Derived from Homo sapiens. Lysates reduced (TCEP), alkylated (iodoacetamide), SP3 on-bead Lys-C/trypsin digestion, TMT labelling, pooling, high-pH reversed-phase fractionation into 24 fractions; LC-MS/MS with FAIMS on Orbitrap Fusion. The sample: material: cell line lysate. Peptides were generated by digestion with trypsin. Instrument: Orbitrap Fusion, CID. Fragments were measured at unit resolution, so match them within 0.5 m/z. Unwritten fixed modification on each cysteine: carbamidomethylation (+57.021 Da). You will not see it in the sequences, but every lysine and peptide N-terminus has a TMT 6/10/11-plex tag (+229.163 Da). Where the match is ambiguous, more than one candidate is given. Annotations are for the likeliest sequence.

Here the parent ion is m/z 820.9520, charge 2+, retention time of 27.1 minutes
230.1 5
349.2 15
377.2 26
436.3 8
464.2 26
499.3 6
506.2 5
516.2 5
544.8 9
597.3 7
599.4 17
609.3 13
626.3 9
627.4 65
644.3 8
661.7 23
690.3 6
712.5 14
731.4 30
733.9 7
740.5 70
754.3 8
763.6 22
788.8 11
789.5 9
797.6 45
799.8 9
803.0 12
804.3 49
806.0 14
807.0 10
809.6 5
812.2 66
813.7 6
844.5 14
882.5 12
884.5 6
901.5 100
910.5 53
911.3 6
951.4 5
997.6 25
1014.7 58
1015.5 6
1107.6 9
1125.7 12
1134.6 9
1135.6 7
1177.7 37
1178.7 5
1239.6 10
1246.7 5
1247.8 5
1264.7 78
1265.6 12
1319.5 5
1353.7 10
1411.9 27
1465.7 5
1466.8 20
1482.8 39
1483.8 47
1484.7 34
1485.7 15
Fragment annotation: 516.2 [y4] | 644.3 [y5 +Q] | 731.4 [y6 +S] | 844.5 [y7 +L] | 901.5 [y8 +G] | 1014.7 [y9 +I] | 1177.7 [y10 +Y] | 1264.7 [y11 +S] | 377.2 [b1 +F] | 464.2 [b2 +S] | 627.4 [b3 +Y] | 740.5 [b4 +I] | 797.6 [b5 +G] | 910.5 [b6 +L] | 997.6 [b7 +S] | 1125.7 [b8 +Q] | 1239.6 [b9 +N] | 1353.7 [b10 +N] | 1466.8 [b11 +L] | 499.3 [y4-17] | 626.3 [y5-18] | 884.5 [y8-17] | 1246.7 [y11-18] | 609.3 [b3-18] | 1107.6 [b8-18] | 349.2 [a1] | 436.3 [a2] | 599.4 [a3] | 712.5 [a4] | 882.5 [a6] | 812.2 [parent-18^2] | 1015.5 [y9 iso1] | 1178.7 [y10 iso1] | 1247.8 [y11-18 iso1] | 1265.6 [y11 iso1]
Best candidate: FSYIGLSQNNLR
Est. probability: 99%
Close rivals: none close
Elemental formula: C71[13C]4H118N19[15N]O21 | Monoisotopic mass: 1639.8885 Da | Mass error: +0.6 ppm | Bonds covered: 11 of 11 | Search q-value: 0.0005 | Taxon: Homo sapiens | Residues whose order the peaks leave open: none